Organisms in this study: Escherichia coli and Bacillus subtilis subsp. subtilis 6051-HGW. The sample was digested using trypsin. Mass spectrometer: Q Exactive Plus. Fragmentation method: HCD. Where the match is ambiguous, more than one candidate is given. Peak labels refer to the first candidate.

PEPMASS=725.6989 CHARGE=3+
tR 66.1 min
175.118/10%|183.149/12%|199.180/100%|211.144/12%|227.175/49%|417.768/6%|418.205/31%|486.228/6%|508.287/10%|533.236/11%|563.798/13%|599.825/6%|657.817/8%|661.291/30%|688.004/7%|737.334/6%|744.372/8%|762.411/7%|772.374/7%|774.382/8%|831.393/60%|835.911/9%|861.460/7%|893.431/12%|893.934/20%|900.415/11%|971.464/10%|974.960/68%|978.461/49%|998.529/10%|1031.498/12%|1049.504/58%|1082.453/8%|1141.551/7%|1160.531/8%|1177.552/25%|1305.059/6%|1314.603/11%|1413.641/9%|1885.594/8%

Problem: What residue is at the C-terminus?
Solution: Arginine (R)

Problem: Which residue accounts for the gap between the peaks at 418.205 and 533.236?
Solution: Gap: 115.031 | Match: aspartate (D) | Residue mass: 115.027

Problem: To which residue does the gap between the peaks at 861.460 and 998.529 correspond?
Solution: The gap equals 137.069 and corresponds to histidine (H), which has a residue mass of 137.059.

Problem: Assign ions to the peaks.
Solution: {"y1": 175.118, "a2": 199.180, "b2": 227.175, "y3": 418.205, "y4": 533.236, "b9^2": 563.798, "y11^2": 657.817, "y5": 661.291, "y17^3": 688.004, "b6": 762.411, "y6": 774.382, "y7": 831.393, "y14^2": 835.911, "b7": 861.460, "y15^2": 893.431, "y15^2+i": 893.934, "y16^2": 974.960, "y8": 978.461, "b8": 998.529, "y17^2": 1031.498, "y9": 1049.504, "y10-NH3": 1160.531, "y10": 1177.552, "y11": 1314.603}

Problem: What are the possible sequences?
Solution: ILYDKEVHQAFGLQDNER
Match confidence: near certain
Other contenders: none found